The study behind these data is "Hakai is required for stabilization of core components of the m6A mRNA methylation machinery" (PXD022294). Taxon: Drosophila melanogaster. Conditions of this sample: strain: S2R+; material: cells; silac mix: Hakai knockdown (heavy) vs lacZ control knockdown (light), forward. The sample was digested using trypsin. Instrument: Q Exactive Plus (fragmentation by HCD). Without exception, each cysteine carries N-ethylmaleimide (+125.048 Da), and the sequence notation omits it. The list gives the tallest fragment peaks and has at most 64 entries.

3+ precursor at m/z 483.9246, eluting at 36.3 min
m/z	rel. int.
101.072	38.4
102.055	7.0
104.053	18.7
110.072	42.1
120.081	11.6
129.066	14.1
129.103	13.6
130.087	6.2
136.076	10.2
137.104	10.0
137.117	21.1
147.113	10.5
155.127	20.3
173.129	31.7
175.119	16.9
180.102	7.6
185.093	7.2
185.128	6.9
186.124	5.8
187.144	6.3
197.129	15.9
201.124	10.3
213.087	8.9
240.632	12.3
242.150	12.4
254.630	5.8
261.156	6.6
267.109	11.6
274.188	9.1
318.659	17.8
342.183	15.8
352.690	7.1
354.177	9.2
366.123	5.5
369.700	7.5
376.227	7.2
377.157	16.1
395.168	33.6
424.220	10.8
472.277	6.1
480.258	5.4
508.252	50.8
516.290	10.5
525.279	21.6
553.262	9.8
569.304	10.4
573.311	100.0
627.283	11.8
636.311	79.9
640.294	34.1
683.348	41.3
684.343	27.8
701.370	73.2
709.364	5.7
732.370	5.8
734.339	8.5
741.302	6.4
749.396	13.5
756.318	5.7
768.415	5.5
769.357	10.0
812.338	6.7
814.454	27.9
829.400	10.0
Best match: HEQLQIQGNQVR, 99%
Modified residues: none | Formula: C60H100N22O20 | Calculated monoisotopic mass: 1448.7484 Da | Precursor error: +2.4 ppm | Bond coverage: 9 of 11 | Source protein: Ligatin (eIF2D, Q9GU72) | Position in protein: 520-531 | Protein's organism: Drosophila melanogaster | Neutral mass: 1448.752 Da | Stretches of unproven order: H1-E2, N9-Q10
Marked peaks: y5 = 573.311 | b5 = 636.311 | y6 = 701.370 | b4 = 508.252 | H immonium = 110.072 | Q immonium = 101.072 | b3 = 395.168 | y7 = 814.454 | y6-NH3 = 684.343 | b5(2+) = 318.659 | y1 = 175.119 | b3-H2O = 377.157 | b6 = 749.396 | int(QL) = 242.150 | b2 = 267.109 | y4 = 516.290 | y2 = 274.188 | E immonium = 102.055 | b6-NH3 = 732.370 | b4(2+) = 254.630 | a4 = 480.258